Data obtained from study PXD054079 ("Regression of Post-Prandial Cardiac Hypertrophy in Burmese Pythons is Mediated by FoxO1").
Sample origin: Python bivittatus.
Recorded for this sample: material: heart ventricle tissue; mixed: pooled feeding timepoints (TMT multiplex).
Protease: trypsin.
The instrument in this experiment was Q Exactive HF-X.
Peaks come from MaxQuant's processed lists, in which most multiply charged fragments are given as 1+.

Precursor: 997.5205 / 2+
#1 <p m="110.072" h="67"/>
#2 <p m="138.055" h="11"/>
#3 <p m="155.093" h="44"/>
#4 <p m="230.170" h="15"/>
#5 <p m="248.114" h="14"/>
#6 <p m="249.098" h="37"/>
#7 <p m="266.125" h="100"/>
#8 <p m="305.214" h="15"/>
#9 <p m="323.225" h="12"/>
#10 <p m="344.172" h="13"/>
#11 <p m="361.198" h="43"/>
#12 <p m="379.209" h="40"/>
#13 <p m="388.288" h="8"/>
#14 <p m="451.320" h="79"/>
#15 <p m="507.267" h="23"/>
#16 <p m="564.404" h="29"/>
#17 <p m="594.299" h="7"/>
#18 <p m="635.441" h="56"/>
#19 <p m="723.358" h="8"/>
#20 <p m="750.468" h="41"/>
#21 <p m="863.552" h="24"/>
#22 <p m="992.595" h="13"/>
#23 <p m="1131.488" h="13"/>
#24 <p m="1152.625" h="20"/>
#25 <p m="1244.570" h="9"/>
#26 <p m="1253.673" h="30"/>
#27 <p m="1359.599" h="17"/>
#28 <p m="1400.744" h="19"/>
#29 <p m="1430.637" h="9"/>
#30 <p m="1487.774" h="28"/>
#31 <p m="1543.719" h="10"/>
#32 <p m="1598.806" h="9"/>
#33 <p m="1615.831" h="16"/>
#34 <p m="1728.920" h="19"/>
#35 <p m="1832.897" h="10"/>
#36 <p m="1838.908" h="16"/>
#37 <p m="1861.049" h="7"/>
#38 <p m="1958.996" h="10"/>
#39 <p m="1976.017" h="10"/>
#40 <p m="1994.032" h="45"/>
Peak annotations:
mz,ion
110.07,imm. H
248.11,b2-H2O
249.10,b2-NH3
266.13,b2
305.21,cleaved tag
361.20,b3-H2O
379.21,b3
451.32,y1
507.27,b4
564.40,y2
594.30,b5
635.44,y3
723.36,b6-H2O
750.47,y4
863.55,y5
992.60,y6
1131.49,b9
1152.63,y7
1244.57,b10
1253.67,y8
1359.60,b11
1400.74,y9
1430.64,b12
1487.77,y10
1543.72,b13
1598.81,y11-NH3
1615.83,y11
1728.92,y12
1994.03,p
First choice: HQIQSFTC(+57.02)EIDALK(+304.21)
How sure: very strong
Other candidates: none
Monoisotopic mass: 1993.0264 Da
Mass error: +0.0 ppm
Intensity explained: 84%
Protein's organism: Python bivittatus
Stretches of unproven order: H1-Q2